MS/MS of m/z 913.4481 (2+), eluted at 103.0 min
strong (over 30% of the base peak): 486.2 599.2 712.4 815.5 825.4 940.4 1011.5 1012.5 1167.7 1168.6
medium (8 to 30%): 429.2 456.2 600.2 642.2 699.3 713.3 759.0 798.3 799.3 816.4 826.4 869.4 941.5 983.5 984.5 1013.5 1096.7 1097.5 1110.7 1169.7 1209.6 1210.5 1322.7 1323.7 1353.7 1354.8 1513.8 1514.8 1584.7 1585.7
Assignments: y3 429.2; y4 486.2; y5 599.2; y6 712.4; y7 825.4; y8 940.4; y9 1011.5; y10 1110.7; y11 1167.7; y13 1353.7; y14 1513.8; y15 1584.7; b4-NH3 456.2; b6-NH3 642.2; b7-NH3 699.3; b8-NH3 798.3; b9-NH3 869.4; b10-H2O 983.5; b11-NH3 1097.5; b12-H2O 1209.6; b12-NH3 1210.5; b13-H2O 1322.7; b13-NH3 1323.7; b8 or b16-H2O^2 815.5; y5 iso1 600.2; y6 iso1 713.3; b8-NH3 iso1 799.3; y7 iso1 826.4; y8 iso1 941.5; y9 iso1 1012.5; y11 iso1 1168.6; y13 iso1 1354.8; y14 iso1 1514.8; y15 iso1 1585.7
Putative peptide: QLAC[Carbamidomethyl]GEGVADLIIGHLC[Carbamidomethyl]
Confidence: 99%
Monoisotopic mass: 1824.8862 Da
Bonds covered: 12 of 16
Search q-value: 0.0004
Measured neutral mass: 1824.882 Da
Cleavage: one end was not made by the enzyme

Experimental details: enzyme=trypsin. MS instrument: LTQ Orbitrap Velos | fragmentation: CID. The fragment scans are low resolution (about ±0.5 m/z).